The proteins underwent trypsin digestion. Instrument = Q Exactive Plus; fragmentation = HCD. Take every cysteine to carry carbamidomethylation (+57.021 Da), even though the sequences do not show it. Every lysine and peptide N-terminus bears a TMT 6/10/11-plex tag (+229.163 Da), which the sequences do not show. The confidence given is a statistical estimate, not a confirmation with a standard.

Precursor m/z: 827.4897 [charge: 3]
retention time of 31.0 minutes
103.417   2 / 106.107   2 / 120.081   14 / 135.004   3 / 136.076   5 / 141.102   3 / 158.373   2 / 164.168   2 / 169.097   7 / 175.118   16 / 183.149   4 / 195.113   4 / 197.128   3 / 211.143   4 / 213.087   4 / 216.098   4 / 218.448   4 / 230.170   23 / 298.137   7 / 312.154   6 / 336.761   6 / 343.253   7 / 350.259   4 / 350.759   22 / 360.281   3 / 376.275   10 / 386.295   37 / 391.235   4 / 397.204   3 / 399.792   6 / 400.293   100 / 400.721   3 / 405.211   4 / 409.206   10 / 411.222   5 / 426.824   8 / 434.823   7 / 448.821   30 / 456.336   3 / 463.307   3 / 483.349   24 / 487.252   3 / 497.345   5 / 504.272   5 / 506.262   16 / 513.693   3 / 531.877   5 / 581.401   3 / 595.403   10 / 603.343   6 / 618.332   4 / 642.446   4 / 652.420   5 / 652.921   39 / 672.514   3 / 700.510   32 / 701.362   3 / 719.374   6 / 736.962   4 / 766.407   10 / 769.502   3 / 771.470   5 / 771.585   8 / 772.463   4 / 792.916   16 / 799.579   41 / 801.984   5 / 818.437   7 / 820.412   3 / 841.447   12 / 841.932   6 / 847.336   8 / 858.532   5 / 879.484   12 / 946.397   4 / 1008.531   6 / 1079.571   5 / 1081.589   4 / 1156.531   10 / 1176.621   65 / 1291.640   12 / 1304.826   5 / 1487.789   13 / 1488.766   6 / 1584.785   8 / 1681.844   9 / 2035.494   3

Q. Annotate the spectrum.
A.
136.076,imm. Y
141.102,internal PA-CO
169.097,internal PA
175.118,y1
195.113,internal PP
197.128,internal VP
213.087,internal DP
230.170,tag ion
298.137,internal PAE
312.154,internal PVD
343.253,b1
350.759,b2++
391.235,internal VPPP
400.293,b3++
405.211,y3
409.206,internal PPVD
411.222,internal PAEL
448.821,b4++
487.252,y4-NH3
497.345,b5++
504.272,y4
506.262,internal PPPVD
595.403,b7++
603.343,y5
652.921,b8++
672.514,a2
700.510,b2
736.962,b10++
766.407,y6
771.585,a3
792.916,y14++
799.579,b3
841.447,y15++
879.484,y7
1008.531,y8
1079.571,y9
1176.621,y10
1291.640,y11
1304.826,b8

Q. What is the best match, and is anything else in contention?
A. LKVPPPVDPAELYVVTER - 0.99

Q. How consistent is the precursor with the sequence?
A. Error in ppm: +0.7 (calculated m/z 827.4891).

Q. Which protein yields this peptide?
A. Small ribosomal subunit protein mS26 (MRPS26, A0A8V0YWX5), residues 311 to 328 (shared; other genes: 3).